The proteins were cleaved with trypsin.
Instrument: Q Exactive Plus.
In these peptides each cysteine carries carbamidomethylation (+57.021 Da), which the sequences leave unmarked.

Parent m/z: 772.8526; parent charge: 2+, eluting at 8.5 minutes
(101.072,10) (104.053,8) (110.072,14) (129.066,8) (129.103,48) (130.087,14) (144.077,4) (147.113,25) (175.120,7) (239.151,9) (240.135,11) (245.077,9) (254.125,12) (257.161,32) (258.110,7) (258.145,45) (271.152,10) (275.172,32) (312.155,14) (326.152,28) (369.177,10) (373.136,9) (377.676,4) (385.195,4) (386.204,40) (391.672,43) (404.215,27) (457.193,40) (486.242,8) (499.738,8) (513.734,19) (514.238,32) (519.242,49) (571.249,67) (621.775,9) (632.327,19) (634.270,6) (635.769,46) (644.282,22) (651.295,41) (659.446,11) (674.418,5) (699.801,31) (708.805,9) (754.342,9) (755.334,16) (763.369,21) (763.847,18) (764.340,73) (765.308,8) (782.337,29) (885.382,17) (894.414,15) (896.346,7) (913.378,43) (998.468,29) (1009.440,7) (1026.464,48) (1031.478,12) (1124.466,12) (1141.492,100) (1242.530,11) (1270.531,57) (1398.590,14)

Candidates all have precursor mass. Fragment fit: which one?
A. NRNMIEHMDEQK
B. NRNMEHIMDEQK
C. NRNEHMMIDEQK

Answer: C

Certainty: firm
Fragment annotation: 1141.49 [b9], 764.34 [precursor-NH3++], 571.25 [b9++], 1270.53 [b10], 519.24 [y4], 1026.46 [b8], 129.10 [y1-H2O], 635.77 [b10++], 258.15 [y2-NH3], 391.67 [b6++], 913.38 [b7], 651.30 [b5], 386.20 [y3-H2O], 457.19 [b7++], 257.16 [y2-H2O], 514.24 [b4], 275.17 [y2], 699.80 [b11++], 998.47 [a8], 782.34 [b6], 404.22 [y3], 147.11 [y1], 763.37 [y6], 632.33 [y5], 513.73 [b8++], 763.85 [precursor-H2O++], 885.38 [a7], 894.41 [y7], 1398.59 [b11], 110.07 [immonium H], 130.09 [y1-NH3], 254.13 [b2-NH3], 1124.47 [b9-NH3], 271.15 [b2], 101.07 [immonium Q], 245.08 [internal-DE], 754.34 [a6], 373.14 [internal-DEQ], 104.05 [immonium M], 765.31 [b6-NH3], 486.24 [a4], 1009.44 [b8-NH3], 896.35 [b7-NH3], 258.11 [internal-EQ], 634.27 [b5-NH3], 385.20 [b3]